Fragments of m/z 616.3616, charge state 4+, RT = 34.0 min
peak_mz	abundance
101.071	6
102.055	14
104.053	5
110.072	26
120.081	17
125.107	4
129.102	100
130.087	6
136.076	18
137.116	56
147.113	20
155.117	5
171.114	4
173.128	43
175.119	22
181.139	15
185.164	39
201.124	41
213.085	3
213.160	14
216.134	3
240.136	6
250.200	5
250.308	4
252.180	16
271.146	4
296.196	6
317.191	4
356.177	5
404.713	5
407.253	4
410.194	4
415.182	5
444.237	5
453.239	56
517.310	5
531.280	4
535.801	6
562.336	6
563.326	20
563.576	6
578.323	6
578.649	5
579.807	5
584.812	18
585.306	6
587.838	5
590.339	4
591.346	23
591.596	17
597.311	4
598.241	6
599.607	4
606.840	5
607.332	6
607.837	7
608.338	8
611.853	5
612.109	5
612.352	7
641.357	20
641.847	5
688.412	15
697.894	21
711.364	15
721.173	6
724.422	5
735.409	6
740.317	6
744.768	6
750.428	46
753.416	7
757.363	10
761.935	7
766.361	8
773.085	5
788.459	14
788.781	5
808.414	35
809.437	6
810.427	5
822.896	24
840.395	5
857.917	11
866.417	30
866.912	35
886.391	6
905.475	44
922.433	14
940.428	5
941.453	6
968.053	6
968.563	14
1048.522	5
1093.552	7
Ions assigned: 175.12 = y1 +R | 597.31 = y5 | 711.36 = y6 +N | 356.18 = y6^2+ | 840.40 = y7 +E | 584.81 = y10^2+ +SKI | 641.36 = y11^2+ +I | 697.89 = y12^2+ +I | 761.94 = y13^2+ +K | 968.05 = y17^2+ | 688.41 = y18^3+ +K | 750.43 = y20^3+ +GE | 591.35 = y21^4+ +L | 213.16 = b2 +VL | 753.42 = y13-17^2+ | 809.44 = b8-17 | 185.16 = a2 | 611.85 = p-17^4+ | 102.06 = imm. E | 110.07 = imm. H | 591.60 = y21^4+ 13C | 612.11 = p-17^4+ 13C | 968.56 = y17^2+ 13C
Hits:
1. VLGEKGKNIKIISKIENHEGVR selected as M+1 0.90
Modified residues: none
Formula: C108H189N33O32
Calculated mass: 2460.4176 Da
Intensity explained: 28%
Protein match: Pyruvate kinase PKM (PKM, P14618)
Location: 257-278
Order not shown by the fragments: G3-E4, G6-I9, S13-I15, H18-V21

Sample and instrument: The sample comes from Homo sapiens. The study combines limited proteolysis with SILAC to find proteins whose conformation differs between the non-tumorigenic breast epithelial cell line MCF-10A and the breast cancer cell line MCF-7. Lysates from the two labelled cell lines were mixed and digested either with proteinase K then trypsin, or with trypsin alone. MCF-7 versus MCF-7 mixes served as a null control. Recorded for this sample: material: cell lysate; method: SILAC, Q Exactive; silac pair: MCF-10A vs MCF-7. Digestion was done with trypsin. Peptide fragmentation: HCD.